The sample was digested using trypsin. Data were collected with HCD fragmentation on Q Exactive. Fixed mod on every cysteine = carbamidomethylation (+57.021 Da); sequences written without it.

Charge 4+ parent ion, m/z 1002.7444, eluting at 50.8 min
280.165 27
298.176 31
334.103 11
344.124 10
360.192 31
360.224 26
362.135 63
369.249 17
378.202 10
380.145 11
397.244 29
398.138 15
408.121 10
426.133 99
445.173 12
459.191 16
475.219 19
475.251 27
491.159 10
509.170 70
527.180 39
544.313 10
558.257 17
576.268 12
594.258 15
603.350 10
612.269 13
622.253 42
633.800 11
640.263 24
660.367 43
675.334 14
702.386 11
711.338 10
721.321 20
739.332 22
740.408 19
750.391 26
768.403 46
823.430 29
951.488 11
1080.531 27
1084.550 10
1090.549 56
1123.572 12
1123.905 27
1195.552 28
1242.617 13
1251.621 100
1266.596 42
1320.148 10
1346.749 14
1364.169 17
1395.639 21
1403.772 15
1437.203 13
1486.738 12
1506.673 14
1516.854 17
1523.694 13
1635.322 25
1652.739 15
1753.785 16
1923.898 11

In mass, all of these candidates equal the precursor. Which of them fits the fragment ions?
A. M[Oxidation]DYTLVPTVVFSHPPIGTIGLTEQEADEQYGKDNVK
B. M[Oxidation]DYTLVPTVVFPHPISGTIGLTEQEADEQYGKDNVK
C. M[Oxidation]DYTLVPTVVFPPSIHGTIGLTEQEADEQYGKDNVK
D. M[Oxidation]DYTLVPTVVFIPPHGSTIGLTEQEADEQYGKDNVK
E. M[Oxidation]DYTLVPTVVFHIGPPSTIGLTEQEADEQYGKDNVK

M[Oxidation]DYTLVPTVVFSHPPIGTIGLTEQEADEQYGKDNVK (A).

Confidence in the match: secure
What each peak is: 280.17: int VPT-H2O, 298.18: int VPT, 360.19: int YTL-H2O, 360.22: y3, 362.14: b3-CH4SO, 378.20: int YTL, 380.15: int DYT, 397.24: int VPTV, 398.14: a3, 408.12: b3-H2O, 426.13: b3, 475.25: y4, 509.17: b4-H2O, 527.18: b4, 544.31: int PTVVF, 576.27: b5-CH4SO, 603.35: y5, 612.27: a5, 622.25: b5-H2O, 633.80: y11^2+, 640.26: b5, 660.37: y6, 675.33: b6-CH4SO, 711.34: a6, 721.32: b6-H2O, 739.33: b6, 823.43: y7, 951.49: y8, 1080.53: y9, 1090.55: y30^3+, 1123.57: y31^3+, 1123.91: y31^3+ iso1, 1195.55: y10, 1242.62: y23-H2O^2+, 1251.62: y23^2+, 1266.60: y11, 1320.15: y24^2+, 1395.64: y12, 1437.20: y26^2+, 1486.74: y27^2+, 1506.67: y13-NH3, 1523.69: y13, 1635.32: y30^2+, 1652.74: y14, 1753.79: y15, 1923.90: y17